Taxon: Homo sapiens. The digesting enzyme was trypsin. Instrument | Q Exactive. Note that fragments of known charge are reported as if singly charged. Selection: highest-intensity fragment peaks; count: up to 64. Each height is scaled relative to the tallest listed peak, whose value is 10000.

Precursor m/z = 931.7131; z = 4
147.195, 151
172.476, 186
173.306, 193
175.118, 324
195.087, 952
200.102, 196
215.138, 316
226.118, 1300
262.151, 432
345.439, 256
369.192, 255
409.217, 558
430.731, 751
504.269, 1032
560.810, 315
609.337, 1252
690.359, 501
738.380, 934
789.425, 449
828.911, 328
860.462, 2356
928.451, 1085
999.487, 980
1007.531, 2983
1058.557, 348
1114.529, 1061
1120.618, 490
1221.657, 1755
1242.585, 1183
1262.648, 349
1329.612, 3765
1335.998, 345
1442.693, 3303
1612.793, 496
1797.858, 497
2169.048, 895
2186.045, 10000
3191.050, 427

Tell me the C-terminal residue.
Arginine (R).

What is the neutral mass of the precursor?
The value is 3722.823 Da, the product of (m/z − 1.00728) and 4.

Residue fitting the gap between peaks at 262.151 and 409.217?
Peak-to-peak difference 147.066; matches phenylalanine (F), residue mass 147.068.

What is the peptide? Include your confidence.
GHPLGDIVAFLTSTEPQYGQGILSQDAW(kyn)ESLFSR
P(correct): 0.90
Also possible: none close

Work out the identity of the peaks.
175.118 y1, 262.151 y2, 409.217 y3, 609.337 y5, 738.380 y6, 928.451 y7, 999.487 y8, 1114.529 y9, 1242.585 y10, 1329.612 y11, 1442.693 y12, 1612.793 y14, 1797.858 y16, 2186.045 y19, 195.087 b2, 690.359 b7, 789.425 b8, 860.462 b9, 430.731 b9^2+, 1007.531 b10, 504.269 b10^2+, 1120.618 b11, 560.810 b11^2+, 1221.657 b12, 2169.048 b21, 215.138 internal LT, 226.118 internal PQ

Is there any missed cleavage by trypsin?
Zero missed sites.

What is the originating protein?
Fatty acid synthase (FASN, P49327), residues 1350 to 1383.

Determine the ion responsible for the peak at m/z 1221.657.
For m/z 1221.657, the assignment is b12: the first 12 residues (GHPLGDIVAFLT), charge 1+.

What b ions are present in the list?
b2, b7, b8, b9, b10, b11, b12 and b21.